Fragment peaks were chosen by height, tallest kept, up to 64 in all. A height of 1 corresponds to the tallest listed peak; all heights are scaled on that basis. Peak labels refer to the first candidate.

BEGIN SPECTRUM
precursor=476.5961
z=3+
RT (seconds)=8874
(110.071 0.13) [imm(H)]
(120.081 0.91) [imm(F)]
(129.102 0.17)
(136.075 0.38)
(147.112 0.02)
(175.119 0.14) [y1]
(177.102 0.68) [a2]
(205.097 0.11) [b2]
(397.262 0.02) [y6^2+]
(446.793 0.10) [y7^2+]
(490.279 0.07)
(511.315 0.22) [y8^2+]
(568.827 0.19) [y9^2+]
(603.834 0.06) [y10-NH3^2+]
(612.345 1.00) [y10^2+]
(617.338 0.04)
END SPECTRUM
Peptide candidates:
1. GFSDEVIHVLRR (99%)
Formula: C63H102N20O18
Monoisotopic mass: 1426.7681 Da
Error: -1.1 ppm
Explained intensity: 84%
Bond coverage: 6 of 11

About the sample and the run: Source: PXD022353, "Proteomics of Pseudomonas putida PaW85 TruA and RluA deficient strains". Origin (species): Pseudomonas putida KT2440. Experimental condition: strain: PaW85 (KT2440 isogenic); material: whole cells; genotype: rluA deletion; medium: M9 glucose + casamino acids; time: mid-log phase. The protease here was trypsin. Instrument for these spectra: LTQ Orbitrap XL.